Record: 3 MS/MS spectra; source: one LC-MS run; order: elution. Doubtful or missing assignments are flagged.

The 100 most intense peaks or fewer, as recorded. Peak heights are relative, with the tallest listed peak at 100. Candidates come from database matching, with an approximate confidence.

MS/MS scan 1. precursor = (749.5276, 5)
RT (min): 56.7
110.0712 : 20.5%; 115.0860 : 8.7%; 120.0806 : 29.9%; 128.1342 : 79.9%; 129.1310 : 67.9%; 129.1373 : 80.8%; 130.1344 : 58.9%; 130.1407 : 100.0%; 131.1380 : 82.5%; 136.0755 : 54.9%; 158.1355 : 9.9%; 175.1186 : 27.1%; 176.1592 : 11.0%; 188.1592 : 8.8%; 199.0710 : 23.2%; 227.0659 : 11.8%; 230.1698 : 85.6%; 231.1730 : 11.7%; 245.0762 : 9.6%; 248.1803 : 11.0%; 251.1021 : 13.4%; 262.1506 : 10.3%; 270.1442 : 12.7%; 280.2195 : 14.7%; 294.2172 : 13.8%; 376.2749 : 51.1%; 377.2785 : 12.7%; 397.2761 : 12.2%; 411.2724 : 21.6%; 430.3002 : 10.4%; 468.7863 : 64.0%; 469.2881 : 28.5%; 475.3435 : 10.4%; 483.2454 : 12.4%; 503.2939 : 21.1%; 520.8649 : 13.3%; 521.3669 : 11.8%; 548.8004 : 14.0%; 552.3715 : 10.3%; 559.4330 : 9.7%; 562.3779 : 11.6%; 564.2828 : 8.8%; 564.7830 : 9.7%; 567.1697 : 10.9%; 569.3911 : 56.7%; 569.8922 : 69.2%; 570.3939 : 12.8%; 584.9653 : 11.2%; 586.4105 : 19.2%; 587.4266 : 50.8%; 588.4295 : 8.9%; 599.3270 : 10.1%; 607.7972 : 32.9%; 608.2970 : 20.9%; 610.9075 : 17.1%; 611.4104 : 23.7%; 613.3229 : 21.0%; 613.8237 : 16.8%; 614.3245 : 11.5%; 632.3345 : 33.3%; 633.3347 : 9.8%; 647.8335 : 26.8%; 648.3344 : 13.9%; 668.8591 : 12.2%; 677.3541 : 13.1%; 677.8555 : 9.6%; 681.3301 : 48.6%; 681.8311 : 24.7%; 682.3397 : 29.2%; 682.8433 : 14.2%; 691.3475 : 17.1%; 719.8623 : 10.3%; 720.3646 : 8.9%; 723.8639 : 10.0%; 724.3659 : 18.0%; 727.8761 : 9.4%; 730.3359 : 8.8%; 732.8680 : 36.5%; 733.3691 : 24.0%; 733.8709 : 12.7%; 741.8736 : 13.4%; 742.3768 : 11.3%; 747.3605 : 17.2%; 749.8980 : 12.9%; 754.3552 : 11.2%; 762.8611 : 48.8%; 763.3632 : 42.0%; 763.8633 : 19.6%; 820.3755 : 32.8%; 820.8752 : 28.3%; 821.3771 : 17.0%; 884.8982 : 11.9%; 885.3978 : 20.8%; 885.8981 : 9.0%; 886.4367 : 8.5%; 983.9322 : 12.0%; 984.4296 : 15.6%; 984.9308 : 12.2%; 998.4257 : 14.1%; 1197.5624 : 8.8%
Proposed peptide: (+229.16)-K(+229.16)PHDC(+57.02)ES(+79.97)STVS(+79.97)EEDYFSSHRDELQSR (weak, 55%); or (+229.16)-K(+229.16)PHDC(+57.02)ESS(+79.97)TVS(+79.97)EEDYFSSHRDELQSR (very weak, 20%); or (+229.16)-K(+229.16)PHDC(+57.02)ESST(+79.97)VS(+79.97)EEDYFSSHRDELQSR (very weak, 10%); or (+229.16)-K(+229.16)PHDC(+57.02)ES(+79.97)ST(+79.97)VSEEDYFSSHRDELQSR (very weak, 5%)
From protein: Protein FAM83D (FAM83D, Q9H4H8)
Observed mass: 3742.602 Da
Marked peaks (first sequence): 110.07 imm H, 120.08 imm F, 128.13 reporter ion, 129.13 reporter ion, 129.14 reporter ion, 130.13 reporter ion, 130.14 reporter ion, 131.14 reporter ion, 136.08 imm Y, 175.12 y1, 227.07 internal ED-18, 230.17 cleaved tag, 231.17 cleaved tag M+1, 245.08 internal ED, 262.15 y2, 294.22 b1^2+, 411.27 b3^2+, 468.79 b4^2+, 469.29 b4^2+ M+1, 503.29 y4, 548.80 b5^2+, 559.43 a1, 564.28 y9^2+, 564.78 y9^2+ M+1, 587.43 b1, 588.43 b1 M+1, 607.80 y10^2+, 608.30 y10^2+ M+1, 613.32 b6^2+, 613.82 b6^2+ M+1, 614.32 b6^2+ M+2, 632.33 y5, 633.33 y5 M+1, 647.83 b7-98^2+, 648.33 b7-98^2+ M+1, 681.33 y11^2+, 681.83 y11^2+ M+1, 691.35 b8-98^2+, 730.34 y6-17, 741.87 b9-98^2+, 742.38 b9-98^2+ M+1, 747.36 y6, 754.36 y12-17^2+, 762.86 y12^2+, 763.36 y12^2+ M+1, 763.86 y12^2+ M+2, 820.38 y13^2+, 820.88 y13^2+ M+1, 821.38 y13^2+ M+2, 884.90 y14^2+, 885.40 y14^2+ M+1, 885.90 y14^2+ M+2, 886.44 y7-17, 983.93 y16-98^2+, 984.43 y16-98^2+ M+1, 984.93 y16-98^2+ M+2, 1197.56 y10-17

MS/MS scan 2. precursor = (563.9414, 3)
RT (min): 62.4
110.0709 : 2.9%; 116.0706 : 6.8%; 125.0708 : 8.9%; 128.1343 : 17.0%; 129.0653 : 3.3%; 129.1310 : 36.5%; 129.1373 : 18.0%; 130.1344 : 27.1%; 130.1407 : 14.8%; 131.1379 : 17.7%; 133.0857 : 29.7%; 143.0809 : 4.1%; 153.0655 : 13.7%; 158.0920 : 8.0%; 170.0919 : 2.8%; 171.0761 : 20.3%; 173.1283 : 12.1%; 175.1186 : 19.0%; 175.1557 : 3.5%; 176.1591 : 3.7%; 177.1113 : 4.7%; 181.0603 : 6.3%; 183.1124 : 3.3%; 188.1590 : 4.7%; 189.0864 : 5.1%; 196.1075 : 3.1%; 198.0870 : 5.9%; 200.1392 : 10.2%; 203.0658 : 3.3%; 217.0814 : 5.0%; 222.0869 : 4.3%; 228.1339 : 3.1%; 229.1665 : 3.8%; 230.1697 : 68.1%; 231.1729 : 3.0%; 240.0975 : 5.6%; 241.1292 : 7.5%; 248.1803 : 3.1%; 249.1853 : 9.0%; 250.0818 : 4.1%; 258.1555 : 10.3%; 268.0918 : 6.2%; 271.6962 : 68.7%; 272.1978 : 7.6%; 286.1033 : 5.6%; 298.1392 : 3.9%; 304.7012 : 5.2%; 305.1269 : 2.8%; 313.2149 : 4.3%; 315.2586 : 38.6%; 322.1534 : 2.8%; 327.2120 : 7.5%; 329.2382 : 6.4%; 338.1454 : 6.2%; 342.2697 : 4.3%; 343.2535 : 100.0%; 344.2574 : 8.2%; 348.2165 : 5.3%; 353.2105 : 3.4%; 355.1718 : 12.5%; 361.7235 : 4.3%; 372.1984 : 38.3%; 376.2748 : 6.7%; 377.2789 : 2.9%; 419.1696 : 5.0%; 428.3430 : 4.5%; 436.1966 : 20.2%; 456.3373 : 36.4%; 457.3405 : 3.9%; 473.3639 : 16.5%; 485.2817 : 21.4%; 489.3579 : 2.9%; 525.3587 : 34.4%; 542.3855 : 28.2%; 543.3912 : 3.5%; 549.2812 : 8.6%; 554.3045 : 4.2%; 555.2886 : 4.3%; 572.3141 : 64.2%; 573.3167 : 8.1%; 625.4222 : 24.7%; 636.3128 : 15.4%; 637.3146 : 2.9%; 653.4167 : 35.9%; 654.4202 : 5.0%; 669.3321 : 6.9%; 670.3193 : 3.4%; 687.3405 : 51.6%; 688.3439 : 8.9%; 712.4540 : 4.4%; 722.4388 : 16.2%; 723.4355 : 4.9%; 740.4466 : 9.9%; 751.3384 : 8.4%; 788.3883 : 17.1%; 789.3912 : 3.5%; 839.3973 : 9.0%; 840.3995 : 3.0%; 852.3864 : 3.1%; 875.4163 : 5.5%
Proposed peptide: (+229.16)-ILS(+79.97)QSTDSLNM(+15.99)R (strong, 95%)
Elemental formula: C63[13C]4H118N18[15N]O27PS
Precursor mass error: +1.0 ppm
Bond coverage: 9 of 11
From protein: Rho guanine nucleotide exchange factor 2 (ARHGEF2, Q92974)
Observed mass: 1688.802 Da
Marked peaks: 128.13 reporter ion, 129.13 reporter ion, 129.14 reporter ion, 130.13 reporter ion, 130.14 reporter ion, 131.14 reporter ion, 153.07 y2-17^2+, 158.09 y1-17, 175.12 y1, 230.17 cleaved tag, 231.17 cleaved tag M+1, 258.16 y2-64, 305.13 y2-17, 315.26 a1, 322.15 y2, 343.25 b1, 344.26 b1 M+1, 372.20 y3-64, 419.17 y3-17, 428.34 a2, 436.20 y3, 456.34 b2, 457.34 b2 M+1, 485.28 y4-64, 525.36 b3-98, 549.28 y4, 572.31 y5-64, 573.32 y5-64 M+1, 636.31 y5, 637.31 y5 M+1, 653.42 b4-98, 654.42 b4-98 M+1, 687.34 y6-64, 688.34 y6-64 M+1, 740.45 b5-98, 751.34 y6, 788.39 y7-64, 789.39 y7-64 M+1, 852.39 y7, 875.42 y8-64

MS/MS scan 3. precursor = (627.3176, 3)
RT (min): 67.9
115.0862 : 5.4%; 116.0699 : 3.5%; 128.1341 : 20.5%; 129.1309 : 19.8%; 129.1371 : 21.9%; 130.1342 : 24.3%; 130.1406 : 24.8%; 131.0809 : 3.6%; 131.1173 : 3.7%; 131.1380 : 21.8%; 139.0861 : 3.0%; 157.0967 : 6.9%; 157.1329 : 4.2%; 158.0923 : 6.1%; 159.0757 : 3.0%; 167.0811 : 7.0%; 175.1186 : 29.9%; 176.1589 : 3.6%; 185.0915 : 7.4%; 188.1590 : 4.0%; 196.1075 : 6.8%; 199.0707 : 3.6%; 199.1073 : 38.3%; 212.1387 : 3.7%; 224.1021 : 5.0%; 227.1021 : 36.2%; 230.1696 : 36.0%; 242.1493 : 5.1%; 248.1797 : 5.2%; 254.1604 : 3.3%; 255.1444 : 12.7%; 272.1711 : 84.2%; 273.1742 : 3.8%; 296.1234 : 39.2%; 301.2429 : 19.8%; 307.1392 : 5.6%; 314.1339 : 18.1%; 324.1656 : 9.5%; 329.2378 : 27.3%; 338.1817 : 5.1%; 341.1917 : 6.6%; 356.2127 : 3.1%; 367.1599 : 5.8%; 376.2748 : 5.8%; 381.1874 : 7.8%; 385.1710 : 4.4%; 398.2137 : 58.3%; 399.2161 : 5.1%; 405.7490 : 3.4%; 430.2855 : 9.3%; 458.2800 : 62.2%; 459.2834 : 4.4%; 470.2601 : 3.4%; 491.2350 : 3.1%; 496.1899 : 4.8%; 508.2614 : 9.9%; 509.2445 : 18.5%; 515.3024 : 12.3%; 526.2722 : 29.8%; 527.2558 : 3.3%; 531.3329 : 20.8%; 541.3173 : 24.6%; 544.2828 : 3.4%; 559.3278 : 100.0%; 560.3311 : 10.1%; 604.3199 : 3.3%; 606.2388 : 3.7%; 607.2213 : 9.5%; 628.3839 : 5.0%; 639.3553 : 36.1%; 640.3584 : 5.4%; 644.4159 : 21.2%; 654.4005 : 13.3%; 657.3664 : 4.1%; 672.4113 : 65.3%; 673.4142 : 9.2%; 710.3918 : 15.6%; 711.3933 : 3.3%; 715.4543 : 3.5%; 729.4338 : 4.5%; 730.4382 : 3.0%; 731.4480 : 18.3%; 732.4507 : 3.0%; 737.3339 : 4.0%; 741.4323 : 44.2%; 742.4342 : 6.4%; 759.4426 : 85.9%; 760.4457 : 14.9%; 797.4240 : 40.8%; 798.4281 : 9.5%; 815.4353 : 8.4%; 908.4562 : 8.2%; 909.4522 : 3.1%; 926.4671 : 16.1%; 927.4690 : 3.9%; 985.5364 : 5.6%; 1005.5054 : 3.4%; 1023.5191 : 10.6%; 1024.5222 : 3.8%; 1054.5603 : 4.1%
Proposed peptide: (+229.16)-VETLSPESALQGS(+79.97)PR (very strong, 99%)
Elemental formula: C74[13C]4H132N20[15N]O30P
Precursor mass error: +1.0 ppm
Bond coverage: 10 of 14
From protein: Forkhead box protein C2 (FOXC2, Q99958)
Observed mass: 1878.931 Da
Marked peaks: 128.13 reporter ion, 129.13 reporter ion, 129.14 reporter ion, 130.13 reporter ion, 130.14 reporter ion, 131.08 internal SA-28, 131.14 reporter ion, 157.10 internal SP-28, 158.09 y1-17, 159.08 internal SA, 167.08 internal SP-18, 175.12 y1, 185.09 internal SP, 199.11 internal PE-28, 227.10 internal PE, 230.17 cleaved tag, 242.15 internal LQ, 254.16 y2-18, 255.14 y2-17, 272.17 y2, 273.17 y2 M+1, 296.12 internal SPE-18, 301.24 a1, 314.13 internal SPE, 329.24 b1, 341.19 y3-98, 385.17 internal PESA, 398.21 y4-98, 399.22 y4-98 M+1, 430.29 a2, 458.28 b2, 459.28 b2 M+1, 496.19 y4, 526.27 y5-98, 531.33 a3, 541.32 b3-18, 559.33 b3, 560.33 b3 M+1, 606.24 y5-18, 607.22 y5-17, 639.36 y6-98, 640.36 y6-98 M+1, 644.42 a4, 654.40 b4-18, 672.41 b4, 673.41 b4 M+1, 710.39 y7-98, 711.39 y7-98 M+1, 731.45 a5, 732.45 a5 M+1, 737.33 y6, 741.43 b5-18, 742.43 b5-18 M+1, 759.44 b5, 760.45 b5 M+1, 797.42 y8-98, 798.43 y8-98 M+1, 926.47 y9-98, 927.47 y9-98 M+1, 985.54 b7, 1023.52 y10-98, 1024.52 y10-98 M+1, 1054.56 b8-18

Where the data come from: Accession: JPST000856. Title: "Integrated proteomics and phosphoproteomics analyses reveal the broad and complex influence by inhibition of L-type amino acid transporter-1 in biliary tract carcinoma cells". Sampled organism(s): Homo sapiens. Sample conditions: strain: KKU-100; material: biliary tract cancer cells; extract: IMAC phosphopeptide enrichment. Protease used: trypsin. Source instrument: Q Exactive.